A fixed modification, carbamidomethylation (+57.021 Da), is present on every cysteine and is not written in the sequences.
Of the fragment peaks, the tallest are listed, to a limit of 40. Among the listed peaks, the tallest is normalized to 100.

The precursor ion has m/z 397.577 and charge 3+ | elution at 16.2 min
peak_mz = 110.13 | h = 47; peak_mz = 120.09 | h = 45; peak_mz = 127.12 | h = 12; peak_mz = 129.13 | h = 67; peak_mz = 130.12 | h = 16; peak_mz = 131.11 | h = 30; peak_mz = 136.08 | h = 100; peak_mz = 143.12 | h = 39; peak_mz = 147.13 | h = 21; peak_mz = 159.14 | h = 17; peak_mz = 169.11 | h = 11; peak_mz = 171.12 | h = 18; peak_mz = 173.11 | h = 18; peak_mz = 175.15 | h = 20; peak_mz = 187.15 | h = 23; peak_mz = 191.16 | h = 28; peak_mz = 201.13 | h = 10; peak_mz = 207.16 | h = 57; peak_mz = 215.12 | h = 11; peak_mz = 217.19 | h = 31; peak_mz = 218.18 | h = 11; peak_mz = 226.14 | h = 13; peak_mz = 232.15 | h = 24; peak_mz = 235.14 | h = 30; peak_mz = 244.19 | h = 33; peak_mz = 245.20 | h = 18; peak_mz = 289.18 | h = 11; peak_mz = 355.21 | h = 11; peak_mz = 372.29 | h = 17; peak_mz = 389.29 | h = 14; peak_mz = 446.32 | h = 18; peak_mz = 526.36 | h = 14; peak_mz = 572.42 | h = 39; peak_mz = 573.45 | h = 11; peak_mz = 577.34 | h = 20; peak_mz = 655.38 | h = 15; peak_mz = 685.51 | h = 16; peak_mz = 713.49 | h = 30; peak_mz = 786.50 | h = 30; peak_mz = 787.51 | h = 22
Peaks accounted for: 129.13: y(1)-H2O; 136.08: Imm-Y; 147.13: y(1); 207.16: a(2); 226.14: y(2)-H2O; 235.14: b(2); 244.19: y(2); 372.29: y(3); 572.42: y(5); 573.45: y(5) M+1; 685.51: y(6); 786.50: y(7)
Putative peptide: AYVATISIKPK
Confidence: very high
Calculated mass: 1189.7071 Da | Share of listed intensity explained: 43% | Bonds covered: 7 of 10 | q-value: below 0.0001 | Protein match: Conserved hypothetical secreted protein (Nmar_0713, A9A4C0) | Residues: 96-106 | Protein's organism: Nitrosopumilus maritimus

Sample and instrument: Organism of origin: Nitrosopumilus maritimus SCM1. The sample: strain: SCM1; material: whole cells; medium: trace metal clean medium with 1 mM ammonia. Protein digestion was performed with trypsin. Acquired on Orbitrap Fusion. Fragment masses are of low resolution, good to about 0.5 m/z.